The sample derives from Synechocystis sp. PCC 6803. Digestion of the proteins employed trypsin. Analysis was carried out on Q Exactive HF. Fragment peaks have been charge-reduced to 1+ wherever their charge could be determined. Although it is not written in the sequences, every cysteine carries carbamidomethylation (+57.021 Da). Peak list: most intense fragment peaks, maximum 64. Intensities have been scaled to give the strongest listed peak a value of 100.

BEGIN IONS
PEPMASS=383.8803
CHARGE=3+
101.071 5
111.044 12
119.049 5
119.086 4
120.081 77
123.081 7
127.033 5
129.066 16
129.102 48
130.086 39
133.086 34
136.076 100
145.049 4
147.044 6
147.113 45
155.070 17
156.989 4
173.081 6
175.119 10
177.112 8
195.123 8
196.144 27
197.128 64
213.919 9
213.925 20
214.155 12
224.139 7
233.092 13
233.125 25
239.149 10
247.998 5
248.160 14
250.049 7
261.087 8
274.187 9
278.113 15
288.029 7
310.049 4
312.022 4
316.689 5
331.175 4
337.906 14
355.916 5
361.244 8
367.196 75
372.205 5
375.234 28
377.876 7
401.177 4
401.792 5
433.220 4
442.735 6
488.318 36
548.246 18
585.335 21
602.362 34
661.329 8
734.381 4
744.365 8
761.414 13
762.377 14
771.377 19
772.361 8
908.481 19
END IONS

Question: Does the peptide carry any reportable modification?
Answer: Negative.

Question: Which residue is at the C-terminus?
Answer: K, lysine.

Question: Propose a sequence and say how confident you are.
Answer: QIFERDITK, almost certain, 99%

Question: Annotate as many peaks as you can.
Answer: 101.071 (a1), 120.081 (imm(F)), 129.102 (y1-H2O), 130.086 (y1-NH3), 147.113 (y1), 214.155 (a2), 224.139 (b2-H2O), 248.160 (y2), 316.689 (y5^2+), 361.244 (y3), 372.205 (y6-H2O^2+), 377.876 (p-H2O^3+), 401.177 (internal ERD), 433.220 (internal FER), 442.735 (b7-H2O^2+), 548.246 (internal FERD), 761.414 (y6), 771.377 (b6-H2O), 772.361 (b6-NH3), 908.481 (y7)

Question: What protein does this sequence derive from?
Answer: Phycobiliprotein ApcE (apcE, Q55544), residues 288 to 296.

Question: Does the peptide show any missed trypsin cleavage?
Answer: Missed sites: 1, after R5.

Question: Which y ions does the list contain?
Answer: y1, y2, y3, y5, y6 and y7.

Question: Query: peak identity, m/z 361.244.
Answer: The peak at m/z 361.244 is assigned to y3, which represents the last 3 residues (ITK), charge 1+.